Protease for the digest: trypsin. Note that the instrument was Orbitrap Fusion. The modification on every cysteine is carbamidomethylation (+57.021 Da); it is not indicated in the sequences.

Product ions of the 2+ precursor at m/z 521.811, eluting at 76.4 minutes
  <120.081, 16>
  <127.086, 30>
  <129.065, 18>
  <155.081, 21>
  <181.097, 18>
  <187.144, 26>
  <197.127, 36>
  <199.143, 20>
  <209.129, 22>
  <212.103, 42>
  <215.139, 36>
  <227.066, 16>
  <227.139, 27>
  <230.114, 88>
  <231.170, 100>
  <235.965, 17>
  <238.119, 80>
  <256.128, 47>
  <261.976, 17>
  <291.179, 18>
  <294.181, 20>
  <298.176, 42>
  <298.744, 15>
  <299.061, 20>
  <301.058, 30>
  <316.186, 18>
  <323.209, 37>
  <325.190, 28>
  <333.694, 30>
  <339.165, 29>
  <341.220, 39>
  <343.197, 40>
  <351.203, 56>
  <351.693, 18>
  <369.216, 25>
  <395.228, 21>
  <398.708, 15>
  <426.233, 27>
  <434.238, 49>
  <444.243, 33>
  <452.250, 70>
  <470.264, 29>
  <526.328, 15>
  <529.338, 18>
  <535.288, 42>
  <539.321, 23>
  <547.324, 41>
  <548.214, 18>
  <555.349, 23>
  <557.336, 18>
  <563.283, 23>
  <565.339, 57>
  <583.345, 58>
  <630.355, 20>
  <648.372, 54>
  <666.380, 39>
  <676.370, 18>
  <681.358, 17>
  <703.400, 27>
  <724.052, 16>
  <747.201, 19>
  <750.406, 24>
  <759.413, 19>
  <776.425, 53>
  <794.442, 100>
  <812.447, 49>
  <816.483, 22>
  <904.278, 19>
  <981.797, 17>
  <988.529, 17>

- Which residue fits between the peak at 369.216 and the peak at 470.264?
  Gap of 101.048 observed, consistent with residue mass 101.048 for threonine (T).

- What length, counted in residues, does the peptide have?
  It contains 10 residues.

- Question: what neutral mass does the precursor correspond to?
  A neutral mass of 1041.607 Da follows from (m/z − 1.00728) × 2.

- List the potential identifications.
  1) GPTITLTQIV - secure, 99%

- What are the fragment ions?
  127.09 is a(2); 155.08 is b(2); 231.17 is y(2); 238.12 is b(3)-H2O; 256.13 is b(3); 298.18 is TIT-H2O internal; 316.19 is TIT internal; 341.22 is y(3)-H2O; 343.20 is LTQ internal; 351.20 is b(4)-H2O; 369.22 is b(4); 444.24 is TLTQ internal; 452.25 is b(5)-H2O; 470.26 is b(5); 555.35 is y(5)-H2O; 565.34 is b(6)-H2O; 583.35 is b(6); 666.38 is b(7)-H2O; 794.44 is b(8)-H2O; 812.45 is b(8)

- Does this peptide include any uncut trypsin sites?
  None.

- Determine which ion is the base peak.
  Identity of m/z 794.442: b(8)-H2O - the first 8 residues (GPTITLTQ), charge 1+ after loss of water.

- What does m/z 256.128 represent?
  Assignment for m/z 256.128: b(3), i.e. the first 3 residues (GPT), charge 1+.